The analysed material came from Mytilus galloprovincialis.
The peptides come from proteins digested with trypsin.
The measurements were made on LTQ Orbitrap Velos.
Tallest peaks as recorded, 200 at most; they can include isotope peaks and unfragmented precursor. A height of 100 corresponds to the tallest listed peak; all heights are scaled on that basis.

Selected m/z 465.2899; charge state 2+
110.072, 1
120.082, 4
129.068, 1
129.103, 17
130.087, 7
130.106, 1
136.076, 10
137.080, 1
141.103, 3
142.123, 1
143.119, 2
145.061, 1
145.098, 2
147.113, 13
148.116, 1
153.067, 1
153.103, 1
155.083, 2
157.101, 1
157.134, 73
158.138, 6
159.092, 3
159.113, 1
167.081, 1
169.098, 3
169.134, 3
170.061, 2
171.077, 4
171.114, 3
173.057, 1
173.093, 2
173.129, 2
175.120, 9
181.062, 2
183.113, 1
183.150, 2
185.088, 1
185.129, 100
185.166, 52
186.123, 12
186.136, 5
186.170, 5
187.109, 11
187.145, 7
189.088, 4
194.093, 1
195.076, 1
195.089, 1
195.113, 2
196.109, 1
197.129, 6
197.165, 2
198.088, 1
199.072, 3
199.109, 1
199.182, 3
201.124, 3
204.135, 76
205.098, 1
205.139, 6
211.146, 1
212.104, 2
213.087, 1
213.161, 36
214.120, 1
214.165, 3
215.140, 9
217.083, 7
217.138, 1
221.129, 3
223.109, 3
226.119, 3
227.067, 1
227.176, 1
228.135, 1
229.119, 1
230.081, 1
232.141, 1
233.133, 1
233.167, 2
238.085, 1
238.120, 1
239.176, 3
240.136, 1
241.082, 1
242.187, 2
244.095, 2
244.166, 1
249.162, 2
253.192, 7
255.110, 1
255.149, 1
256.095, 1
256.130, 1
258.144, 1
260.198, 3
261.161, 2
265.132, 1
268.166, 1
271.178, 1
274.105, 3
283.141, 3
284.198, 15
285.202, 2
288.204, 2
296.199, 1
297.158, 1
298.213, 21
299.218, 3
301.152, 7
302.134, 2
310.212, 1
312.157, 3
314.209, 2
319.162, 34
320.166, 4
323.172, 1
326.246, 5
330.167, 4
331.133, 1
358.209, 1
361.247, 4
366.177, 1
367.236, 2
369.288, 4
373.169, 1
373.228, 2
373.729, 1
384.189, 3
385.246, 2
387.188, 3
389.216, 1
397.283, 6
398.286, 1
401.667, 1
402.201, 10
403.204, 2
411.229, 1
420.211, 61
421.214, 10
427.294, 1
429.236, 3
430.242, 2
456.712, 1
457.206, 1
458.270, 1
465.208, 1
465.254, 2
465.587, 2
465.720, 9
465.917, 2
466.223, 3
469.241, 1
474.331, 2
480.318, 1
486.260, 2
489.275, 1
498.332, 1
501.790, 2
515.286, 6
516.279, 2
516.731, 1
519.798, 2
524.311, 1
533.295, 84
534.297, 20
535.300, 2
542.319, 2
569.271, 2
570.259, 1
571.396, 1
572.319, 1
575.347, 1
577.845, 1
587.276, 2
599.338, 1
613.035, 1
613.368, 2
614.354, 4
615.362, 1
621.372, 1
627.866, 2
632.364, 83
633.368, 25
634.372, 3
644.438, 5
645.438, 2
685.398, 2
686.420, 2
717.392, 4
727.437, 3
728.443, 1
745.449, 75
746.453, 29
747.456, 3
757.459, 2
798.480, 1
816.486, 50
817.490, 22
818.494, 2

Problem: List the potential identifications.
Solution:
* IAIVITDGK: firm

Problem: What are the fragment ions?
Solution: 129.103 y1-H2O+ | 130.087 y1-NH3+ | 130.106 y1-H2O+ 13C | 145.061 DG-CO internal | 147.113 y1+ | 148.116 y1+ 13C | 157.134 a2+ | 158.138 a2+ 13C | 173.057 DG internal | 185.129 b2+ | 185.166 IV-CO internal | 186.123 y2-H2O+ | 186.170 IV-CO internal 13C | 187.109 y2-NH3+ | 187.145 IT-CO internal | 189.088 TD-CO internal | 197.129 IT-H2O internal | 199.072 TD-H2O internal | 204.135 y2+ | 205.139 y2+ 13C | 213.161 IV internal | 214.165 IV internal 13C | 215.140 IT internal | 217.083 TD internal | 256.095 TDG-H2O internal | 258.144 y5-H2O++ | 274.105 TDG internal | 284.198 AIV internal | 285.202 AIV internal 13C | 296.199 VIT-H2O internal | 298.213 b3+ | 299.218 b3+ 13C | 301.152 y3-H2O+ | 302.134 y3-NH3+ | 312.157 ITD-H2O internal | 314.209 VIT internal | 319.162 y3+ | 320.166 y3+ 13C | 326.246 IVI internal | 330.167 ITD internal | 369.288 a4+ | 373.228 y7++ | 373.729 y7++ 13C | 387.188 ITDG internal | 397.283 b4+ | 398.286 b4+ 13C | 402.201 y4-H2O+ | 403.204 y4-H2O+ 13C | 420.211 y4+ | 421.214 y4+ 13C | 427.294 IVIT internal | 429.236 VITD internal | 430.242 VITD internal 13C | 515.286 y5-H2O+ | 533.295 y5+ | 534.297 y5+ 13C | 535.300 y5+ 13C2 | 614.354 y6-H2O+ | 615.362 y6-H2O+ 13C | 632.364 y6+ | 633.368 y6+ 13C | 634.372 y6+ 13C2 | 727.437 y7-H2O+ | 728.443 y7-H2O+ 13C | 745.449 y7+ | 746.453 y7+ 13C | 747.456 y7+ 13C2 | 798.480 y8-H2O+ | 816.486 y8+ | 817.490 y8+ 13C | 818.494 y8+ 13C2

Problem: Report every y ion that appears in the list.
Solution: y1, y2, y3, y4, y5, y6, y7 and y8.

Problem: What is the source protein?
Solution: Collagen, type VI, alpha (MGAL_10B082815, A0A8B6CFS9), residues 634 to 642 (shared; other genes: 3).